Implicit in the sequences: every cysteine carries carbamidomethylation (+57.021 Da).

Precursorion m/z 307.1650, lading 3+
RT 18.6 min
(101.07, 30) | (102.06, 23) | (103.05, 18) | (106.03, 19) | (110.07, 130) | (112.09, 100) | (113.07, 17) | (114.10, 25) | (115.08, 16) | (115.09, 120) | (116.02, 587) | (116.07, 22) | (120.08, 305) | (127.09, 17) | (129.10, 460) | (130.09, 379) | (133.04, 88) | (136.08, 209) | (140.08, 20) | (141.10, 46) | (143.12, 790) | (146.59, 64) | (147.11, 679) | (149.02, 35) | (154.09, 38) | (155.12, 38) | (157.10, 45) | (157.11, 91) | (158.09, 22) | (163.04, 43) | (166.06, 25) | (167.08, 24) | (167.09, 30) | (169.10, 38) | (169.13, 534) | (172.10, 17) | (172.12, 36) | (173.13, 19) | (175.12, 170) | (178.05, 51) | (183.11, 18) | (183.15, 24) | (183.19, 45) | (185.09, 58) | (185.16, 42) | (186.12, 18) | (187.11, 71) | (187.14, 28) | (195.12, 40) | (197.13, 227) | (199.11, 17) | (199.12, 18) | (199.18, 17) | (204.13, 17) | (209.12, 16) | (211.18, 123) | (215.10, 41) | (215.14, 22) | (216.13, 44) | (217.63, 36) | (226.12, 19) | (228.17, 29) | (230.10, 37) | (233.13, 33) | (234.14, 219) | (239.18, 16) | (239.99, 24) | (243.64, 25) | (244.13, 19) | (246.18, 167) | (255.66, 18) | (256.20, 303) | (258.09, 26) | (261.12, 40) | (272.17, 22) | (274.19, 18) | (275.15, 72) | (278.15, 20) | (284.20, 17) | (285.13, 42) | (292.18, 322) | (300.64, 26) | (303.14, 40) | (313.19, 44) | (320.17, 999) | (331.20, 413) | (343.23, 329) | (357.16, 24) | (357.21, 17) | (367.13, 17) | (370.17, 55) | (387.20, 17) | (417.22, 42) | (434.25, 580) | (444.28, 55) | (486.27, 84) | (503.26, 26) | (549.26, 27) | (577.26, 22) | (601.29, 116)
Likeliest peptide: RYPCPVK (95%)
Mods: only the fixed ones | Precursor error: -1.5 ppm | Bond coverage: 5 of 6 | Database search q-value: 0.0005 | Measured neutral mass: 918.473 Da | Residues whose order the peaks leave open: R1-Y2
Ions assigned:
immonium R-NH3 112.09
y1-H2O 129.10
y1-NH3 130.09
immonium C(cam) 133.04
immonium Y 136.08
y1 147.11
y3(2+) 172.12
b3(2+) 209.12
y2-H2O 228.17
y2 246.18
a2 292.18
b2-NH3 303.14
b2 320.17
y3 343.23
internal CPV 357.16
b3 417.22
y4 503.26
a4 549.26
b4 577.26

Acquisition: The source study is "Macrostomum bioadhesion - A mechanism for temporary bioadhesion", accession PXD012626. Material from Macrostomum lignano was analysed. Conditions of this sample: strain: DV1; material: adhesive footprints. Cleaved with trypsin. Run on Q Exactive, fragmented with HCD.